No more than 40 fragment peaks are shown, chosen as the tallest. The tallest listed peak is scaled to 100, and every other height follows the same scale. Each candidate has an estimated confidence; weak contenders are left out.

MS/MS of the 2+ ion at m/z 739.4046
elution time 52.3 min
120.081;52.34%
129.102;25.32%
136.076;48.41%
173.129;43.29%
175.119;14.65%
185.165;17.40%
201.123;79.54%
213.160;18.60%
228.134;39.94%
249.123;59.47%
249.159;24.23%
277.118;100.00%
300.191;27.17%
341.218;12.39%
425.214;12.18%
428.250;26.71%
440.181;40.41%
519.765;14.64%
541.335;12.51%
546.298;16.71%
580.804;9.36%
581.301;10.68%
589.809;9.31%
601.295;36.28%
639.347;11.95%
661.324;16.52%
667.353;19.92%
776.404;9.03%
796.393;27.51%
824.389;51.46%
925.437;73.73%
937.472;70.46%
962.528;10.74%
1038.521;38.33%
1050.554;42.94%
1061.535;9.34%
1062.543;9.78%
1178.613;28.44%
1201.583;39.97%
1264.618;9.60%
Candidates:
1. SIVQIIYDENRK: low, 50%
2. SLVQIIYDENRK: low, 50%
The sequence fits with Ile and with Leu.
Observed mass: 1476.795 Da
Fragment annotation for the leading candidate: 129.102 is y1-H2O, 136.076 is immonium Y, 173.129 is a2, 185.165 is int. IV-CO, 201.123 is b2, 213.160 is int. IV, 228.134 is int. VQ, 300.191 is b3, 341.218 is int. IVQ, 428.250 is b4, 541.335 is b5, 546.298 is y4, 580.804 is y9-H2O++, 581.301 is y9-NH3++, 589.809 is y9++, 639.347 is y10++, 661.324 is y5, 824.389 is y6, 937.472 is y7, 1050.554 is y8, 1178.613 is y9

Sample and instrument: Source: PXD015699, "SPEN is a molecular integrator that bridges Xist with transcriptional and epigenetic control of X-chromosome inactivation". Origin (species): Mus musculus. Conditions of this sample: material: nuclear extract; extract: GFP-trap immunoprecipitate. Proteins were proteolysed with trypsin. Instrument used: Q Exactive HF-X. Fragmentation used: HCD.